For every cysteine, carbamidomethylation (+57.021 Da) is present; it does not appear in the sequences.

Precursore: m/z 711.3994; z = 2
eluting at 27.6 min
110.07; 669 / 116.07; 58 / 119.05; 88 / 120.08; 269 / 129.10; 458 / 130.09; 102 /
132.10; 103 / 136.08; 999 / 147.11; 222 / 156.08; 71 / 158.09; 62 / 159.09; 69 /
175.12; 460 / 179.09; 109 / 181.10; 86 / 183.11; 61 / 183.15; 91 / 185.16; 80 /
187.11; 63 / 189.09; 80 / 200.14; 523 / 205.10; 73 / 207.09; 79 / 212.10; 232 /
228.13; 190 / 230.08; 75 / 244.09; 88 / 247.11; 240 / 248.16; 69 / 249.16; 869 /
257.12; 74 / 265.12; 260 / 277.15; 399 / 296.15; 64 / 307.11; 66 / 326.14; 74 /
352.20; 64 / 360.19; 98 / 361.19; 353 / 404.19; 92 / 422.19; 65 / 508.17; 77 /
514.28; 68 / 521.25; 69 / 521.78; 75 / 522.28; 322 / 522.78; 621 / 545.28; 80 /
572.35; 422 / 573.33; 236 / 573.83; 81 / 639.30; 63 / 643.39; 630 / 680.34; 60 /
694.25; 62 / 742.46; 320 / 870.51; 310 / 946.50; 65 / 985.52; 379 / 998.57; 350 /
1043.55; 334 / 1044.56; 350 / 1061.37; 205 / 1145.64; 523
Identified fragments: y1 +R (175.12); y5 (572.35); y6 +A (643.39); y7 +V (742.46); y8 +Q (870.51); y10 +GA (998.57); y11 +F (1145.64); b2 +YI (277.15); b6 (680.34); y1-NH3 (158.09); a2 (249.16); internal QV-CO (200.14); internal FG (205.10); internal QV (228.13); internal GAQ (257.12); internal FGAQ (404.19); immonium F (120.08); immonium Y (136.08)
Peptide call: YIFGAQVAPATKR
Confidence in the match: firm, 99%
Lower-ranked matches: n/a
Modified residues: none; Elemental formula: C66H104N18O17; Monoisotopic mass: 1420.7827 Da; Error: +1.1 ppm; Bond coverage: 7 of 12; From protein: Protocadherin-9 (PCDH9, Q9HC56); Residues: 289-301; Order not shown by the fragments: Y1-I2, G4-A5, P9-K12

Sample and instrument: The sample comes from Homo sapiens. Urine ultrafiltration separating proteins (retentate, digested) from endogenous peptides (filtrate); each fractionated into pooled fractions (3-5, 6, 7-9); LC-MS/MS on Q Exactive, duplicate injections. The sample: material: urine; clinical group: healthy; extract: protein fraction (ultrafiltration retentate, digested); fraction: fraction 6; method: LC-MS/MS, Q Exactive. Fragmented by HCD.